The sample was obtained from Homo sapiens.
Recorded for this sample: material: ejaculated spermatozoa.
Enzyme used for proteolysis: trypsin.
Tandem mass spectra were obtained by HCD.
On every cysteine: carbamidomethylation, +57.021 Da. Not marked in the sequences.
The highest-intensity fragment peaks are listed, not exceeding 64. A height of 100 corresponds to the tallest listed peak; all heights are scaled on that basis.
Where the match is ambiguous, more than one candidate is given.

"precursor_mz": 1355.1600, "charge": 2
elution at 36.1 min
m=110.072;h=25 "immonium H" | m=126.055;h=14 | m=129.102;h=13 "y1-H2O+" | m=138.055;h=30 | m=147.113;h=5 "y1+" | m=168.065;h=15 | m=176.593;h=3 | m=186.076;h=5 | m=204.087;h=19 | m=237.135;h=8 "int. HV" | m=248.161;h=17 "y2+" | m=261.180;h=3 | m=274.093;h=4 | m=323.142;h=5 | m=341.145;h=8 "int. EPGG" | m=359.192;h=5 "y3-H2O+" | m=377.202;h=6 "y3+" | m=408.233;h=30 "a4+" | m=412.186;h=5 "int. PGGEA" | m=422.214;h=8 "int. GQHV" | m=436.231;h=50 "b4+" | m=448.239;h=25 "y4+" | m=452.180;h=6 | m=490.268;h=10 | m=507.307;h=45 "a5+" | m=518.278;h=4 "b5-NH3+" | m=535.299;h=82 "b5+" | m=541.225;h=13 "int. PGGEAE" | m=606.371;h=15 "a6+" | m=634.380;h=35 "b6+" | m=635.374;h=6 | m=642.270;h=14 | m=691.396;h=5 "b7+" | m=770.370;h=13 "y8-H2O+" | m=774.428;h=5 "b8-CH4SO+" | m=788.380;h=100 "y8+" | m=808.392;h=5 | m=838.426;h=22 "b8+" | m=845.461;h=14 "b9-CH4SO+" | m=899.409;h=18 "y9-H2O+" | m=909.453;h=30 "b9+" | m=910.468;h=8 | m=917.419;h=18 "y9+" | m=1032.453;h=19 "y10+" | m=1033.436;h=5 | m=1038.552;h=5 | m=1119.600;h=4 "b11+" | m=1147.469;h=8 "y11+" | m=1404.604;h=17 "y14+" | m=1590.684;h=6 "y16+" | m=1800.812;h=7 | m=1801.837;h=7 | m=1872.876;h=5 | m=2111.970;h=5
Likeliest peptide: LGQHVVGM[Oxidation]APLSVGSLDDEPGGEAETK (firm)
Mods: oxidation on M8
Formula: C114H185N31O43S
Share of listed intensity explained: 79%
Source protein: Elongation factor Ts, mitochondrial (TSFM, P43897)
Residues: 256-282
Taxon: Homo sapiens